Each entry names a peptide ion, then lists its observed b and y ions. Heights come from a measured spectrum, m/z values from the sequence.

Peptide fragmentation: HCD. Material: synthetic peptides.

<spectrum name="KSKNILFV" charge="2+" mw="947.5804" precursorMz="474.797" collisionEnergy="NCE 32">
<m_z>118.0863 216.1343 229.6397 265.1547 286.1818 342.7238 344.2292 378.2387 416.2580 458.2722 571.3562 684.4403 733.4607 820.4927 831.5087</m_z>
<relInt>23.0 7.0 1.0 100.0 5.0 9.0 6.0 1.0 9.0 6.0 36.0 73.0 3.0 7.0 23.0</relInt>
<assignment>"y1" "b2" "b4^2" "y2" "b5^2" "b6^2" "b3" "y3" "b7^2" "b4" "b5" "b6" "y6" "y7" "b7"</assignment>
</spectrum>

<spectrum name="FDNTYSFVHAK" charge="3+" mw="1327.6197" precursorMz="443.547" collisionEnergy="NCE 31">
<m_z>147.1128 178.1080 218.1499 263.1026 344.6925 355.2088 377.1456 426.2242 454.2773 478.1932 601.3456 688.3777 851.4410 952.4887</m_z>
<relInt>38.0 5.0 25.0 32.0 8.0 71.0 12.0 10.0 47.0 14.0 36.0 100.0 33.0 11.0</relInt>
<assignment>"y1" "y3^2" "y2" "b2" "y6^2" "y3" "b3" "y7^2" "y4" "b4" "y5" "y6" "y7" "y8"</assignment>
</spectrum>

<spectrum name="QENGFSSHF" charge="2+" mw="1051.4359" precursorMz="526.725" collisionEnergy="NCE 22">
<m_z>166.0863 258.1085 303.1452 372.1514 390.1772 398.1747 444.1858 477.2092 576.2413 624.2776 681.2991 795.3420 924.3846</m_z>
<relInt>21.0 25.0 11.0 3.0 23.0 21.0 12.0 100.0 3.0 24.0 36.0 46.0 9.0</relInt>
<assignment>"y1" "b2" "y2" "b3" "y3" "y7^2" "b8^2" "y4" "b5" "y5" "y6" "y7" "y8"</assignment>
</spectrum>

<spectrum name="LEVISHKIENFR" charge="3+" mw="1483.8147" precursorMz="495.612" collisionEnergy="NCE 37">
<m_z>175.1190 243.1339 322.1874 342.2024 403.7296 436.2303 472.2591 515.7751 565.2729 572.3171 621.8513 678.3569 686.3726 806.4519 807.4723 943.5108 1030.5428 1143.6270</m_z>
<relInt>18.0 72.0 8.0 8.0 9.0 24.0 57.0 57.0 40.0 25.0 24.0 100.0 13.0 90.0 40.0 18.0 37.0 6.0</relInt>
<assignment>"y1" "b2" "y2" "b3" "y6^2" "y3" "y7^2" "y8^2" "y4" "y9^2" "y10^2" "y5" "y11^2" "y6" "b7" "y7" "y8" "y9"</assignment>
</spectrum>

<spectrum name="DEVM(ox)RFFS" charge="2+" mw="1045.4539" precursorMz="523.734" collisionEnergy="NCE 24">
<m_z>106.0499 245.0768 253.1183 324.1445 344.1452 397.6787 400.1867 401.6995 466.2207 471.2129 491.1806 556.2878 647.2817 703.3232 794.3502 802.3916 941.4186</m_z>
<relInt>20.5 100.0 42.3 3.8 23.1 29.5 2.6 60.3 2.6 39.7 7.7 21.8 15.4 64.1 70.5 65.4 29.5</relInt>
<assignment>"y1" "b2" "y2" "b5^2" "b3" "b6^2" "y3" "y6^2" "y7^2" "b7^2" "b4" "y4" "b5" "y5" "b6" "y6" "b7"</assignment>
</spectrum>

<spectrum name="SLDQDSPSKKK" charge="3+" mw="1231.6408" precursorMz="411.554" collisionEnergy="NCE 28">
<m_z>147.1128 201.1234 275.2078 294.1974 316.1503 337.7134 395.2269 403.3027 459.2562 516.7697 573.3117 587.3875 674.4196 789.4465</m_z>
<relInt>33.0 18.0 9.0 6.0 4.0 9.0 8.0 4.0 17.0 100.0 10.0 18.0 19.0 35.0</relInt>
<assignment>"y1" "b2" "y2" "y5^2" "b3" "y6^2" "y7^2" "y3" "y8^2" "y9^2" "y10^2" "y5" "y6" "y7"</assignment>
</spectrum>

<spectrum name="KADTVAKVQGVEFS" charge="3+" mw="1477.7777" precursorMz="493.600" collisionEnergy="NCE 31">
<m_z>106.0499 200.1394 253.1183 315.1663 416.2140 471.2744 499.7851 515.2824 549.3193 586.3195 613.8406 687.3748 714.4145 813.4828</m_z>
<relInt>100.0 16.4 52.4 16.4 9.8 11.5 23.0 47.6 23.0 34.4 62.3 13.1 11.5 11.5</relInt>
<assignment>"y1" "b2" "y2" "b3" "b4" "b9^2" "b10^2" "b5" "b11^2" "b6" "b12^2" "b13^2" "b7" "b8"</assignment>
</spectrum>

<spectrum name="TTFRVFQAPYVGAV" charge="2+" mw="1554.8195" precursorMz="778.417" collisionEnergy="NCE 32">
<m_z>118.0863 189.1234 203.1026 246.1448 345.2133 440.7374 506.2722 524.7823 605.3293 606.3140 655.8482 676.3665 677.3693 684.3589 752.4090 880.4676 951.5047 1048.5575 1211.6207 1310.6892 1367.7107 1438.7478</m_z>
<relInt>19.0 19.0 3.0 12.0 12.0 11.0 8.0 31.0 23.0 15.0 3.0 5.0 1.0 5.0 11.0 35.0 100.0 2.0 46.0 14.0 8.0 2.0</relInt>
<assignment>"y1" "y2" "b2" "y3" "y4" "b7^2" "b4" "b9^2" "y6" "b10^2" "b11^2" "y7" "y12^2" "b12^2" "b6" "b7" "b8" "b9" "b10" "b11" "b12" "b13"</assignment>
</spectrum>

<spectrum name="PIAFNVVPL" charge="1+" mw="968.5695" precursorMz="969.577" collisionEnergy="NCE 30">
<m_z>211.1441 229.1547 282.1812 429.2496 543.2925 642.3610 741.4294</m_z>
<relInt>24.0 14.0 57.0 33.0 56.0 100.0 44.0</relInt>
<assignment>"b2" "y2" "b3" "b4" "b5" "b6" "b7"</assignment>
</spectrum>

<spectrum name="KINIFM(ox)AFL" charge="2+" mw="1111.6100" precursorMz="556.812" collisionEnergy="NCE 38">
<m_z>132.1019 242.1863 279.1703 308.6945 356.2292 382.2122 469.3133 616.3817 763.4171 834.4542 981.5226</m_z>
<relInt>35.0 3.0 33.0 31.0 12.0 20.0 77.0 100.0 33.0 39.0 2.0</relInt>
<assignment>"y1" "b2" "y2" "b5^2" "b3" "b6^2" "b4" "b5" "b6" "b7" "b8"</assignment>
</spectrum>

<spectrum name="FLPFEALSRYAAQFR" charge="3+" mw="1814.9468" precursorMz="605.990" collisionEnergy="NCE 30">
<m_z>175.1190 261.1598 499.7620 556.3040 591.8226 592.3202 656.3439 729.8781 778.4044 834.9465</m_z>
<relInt>1.0 6.0 2.0 3.0 12.0 8.0 29.0 30.0 100.0 1.0</relInt>
<assignment>"y1" "b2" "y8^2" "y9^2" "y10^2" "y5" "y11^2" "y12^2" "y13^2" "y14^2"</assignment>
</spectrum>

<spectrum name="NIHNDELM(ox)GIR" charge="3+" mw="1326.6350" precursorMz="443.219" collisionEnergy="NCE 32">
<m_z>175.1190 228.1343 246.6336 288.2030 297.6352 303.1756 345.2245 362.1565 365.1932 479.2361 492.2599 550.7613 594.2631 605.3439 723.3057 734.3865 836.3897 849.4135 963.4564</m_z>
<relInt>31.0 2.0 5.0 6.0 2.0 5.0 100.0 3.0 17.0 7.0 71.0 3.0 23.0 11.0 47.0 1.0 8.0 1.0 2.0</relInt>
<assignment>"y1" "b2" "y4^2" "y2" "b5^2" "y5^2" "y3" "b6^2" "b3" "b4" "y4" "y9^2" "b5" "y5" "b6" "y6" "b7" "y7" "y8"</assignment>
</spectrum>